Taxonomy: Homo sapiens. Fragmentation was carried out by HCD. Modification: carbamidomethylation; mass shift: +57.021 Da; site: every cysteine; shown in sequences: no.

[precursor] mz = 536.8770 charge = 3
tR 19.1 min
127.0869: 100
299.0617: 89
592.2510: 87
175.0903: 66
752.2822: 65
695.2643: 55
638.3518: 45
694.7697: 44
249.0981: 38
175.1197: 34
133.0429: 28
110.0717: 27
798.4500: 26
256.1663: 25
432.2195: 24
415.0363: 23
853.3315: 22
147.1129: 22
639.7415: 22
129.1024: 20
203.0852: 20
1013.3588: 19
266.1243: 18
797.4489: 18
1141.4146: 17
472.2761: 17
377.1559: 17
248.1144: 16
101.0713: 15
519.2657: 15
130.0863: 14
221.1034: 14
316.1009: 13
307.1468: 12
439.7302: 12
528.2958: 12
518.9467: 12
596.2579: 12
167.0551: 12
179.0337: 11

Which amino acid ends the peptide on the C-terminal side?
Residue: arginine (R).

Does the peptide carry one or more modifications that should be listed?
None to report.

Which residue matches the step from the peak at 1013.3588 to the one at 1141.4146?
Gap 128.0558: glutamine (Q), residue mass 128.0586.

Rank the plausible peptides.
AMQHQCTCCQER 99%

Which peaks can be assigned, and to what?
175.1197 -> y1, 432.2195 -> y3, 592.2510 -> y4, 752.2822 -> y5, 853.3315 -> y6, 1013.3588 -> y7, 1141.4146 -> y8, 639.7415 -> y9^2, 203.0852 -> b2, 596.2579 -> b5, 694.7697 -> y10-H2O^2, 695.2643 -> y10-NH3^2, 175.0903 -> a2, 266.1243 -> QH internal, 101.0713 -> imm(Q), 110.0717 -> imm(H), 133.0429 -> imm(C(cam))

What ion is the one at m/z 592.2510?
m/z 592.2510: y4, the last 4 residues (CQER), charge 1+.

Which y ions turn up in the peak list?
y1, y3, y4, y5, y6, y7, y8 and y9.